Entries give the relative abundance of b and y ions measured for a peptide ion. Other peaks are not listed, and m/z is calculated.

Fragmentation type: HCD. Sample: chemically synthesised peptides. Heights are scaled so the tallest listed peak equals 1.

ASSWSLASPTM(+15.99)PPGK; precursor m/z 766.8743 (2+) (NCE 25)
[830.4077 1.00] y8+
[901.4448 0.86] y9+
[743.3756 0.84] y7+
[398.2398 0.77] y4+
[1101.5609 0.37] y11+
[1014.5289 0.30] y10+
[632.3038 0.15] b6+
[703.3409 0.12] b7+
[1135.5088 0.10] b11+
[790.3730 0.08] b8+
[545.2752 0.07] y5+
[519.2198 0.05] b5+
[644.3237 0.05] y12++
[301.1870 0.04] y3+
[432.1878 0.04] b4+
[646.3229 0.02] y6+
[687.8397 0.01] y13++

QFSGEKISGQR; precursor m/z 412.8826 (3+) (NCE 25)
[481.2567 1.00] y9++
[447.2310 0.90] y4+
[437.7407 0.35] y8++
[560.3151 0.28] y5+
[360.1990 0.23] y3+
[554.7909 0.15] y10++
[344.7086 0.13] y6++
[409.2299 0.06] y7++
[175.1190 0.05] y1+
[224.1192 0.05] y4++
[280.6612 0.05] y5++
[688.4100 0.04] y6+
[276.1343 0.03] b2+
[303.1775 0.02] y2+
[531.7643 0.01] b10++

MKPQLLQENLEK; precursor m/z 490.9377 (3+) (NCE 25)
[760.3835 1.00] y6+
[606.3351 0.50] y10++
[670.3826 0.49] y11++
[632.3250 0.47] y5+
[598.3381 0.44] b5+
[485.2541 0.21] b4+
[873.4677 0.19] y7+
[299.6727 0.14] b5++
[503.2824 0.14] y4+
[260.1427 0.11] b2+
[711.4222 0.10] b6+
[356.2147 0.09] b6++
[380.6954 0.09] y6++
[437.2375 0.09] y7++
[147.1128 0.08] y1+
[986.5517 0.08] y8+
[276.1554 0.07] y2+
[389.2395 0.05] y3+
[839.4808 0.04] b7+
[420.2440 0.02] b7++

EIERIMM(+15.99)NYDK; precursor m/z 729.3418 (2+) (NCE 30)
[147.1128 1.00] y1+
[262.1397 0.91] y2+
[1311.5708 0.74] b10+
[772.4022 0.49] b6+
[1033.4805 0.47] b8+
[1196.5438 0.34] b9+
[664.8205 0.32] y10++
[919.4376 0.32] b7+
[425.2031 0.29] y3+
[539.2460 0.20] y4+
[641.3617 0.19] b5+
[686.2814 0.19] y5+
[528.2776 0.18] b4+
[817.3219 0.18] y6+
[543.7571 0.16] y8++
[460.2224 0.08] b7++
[243.1339 0.06] b2+
[517.2439 0.05] b8++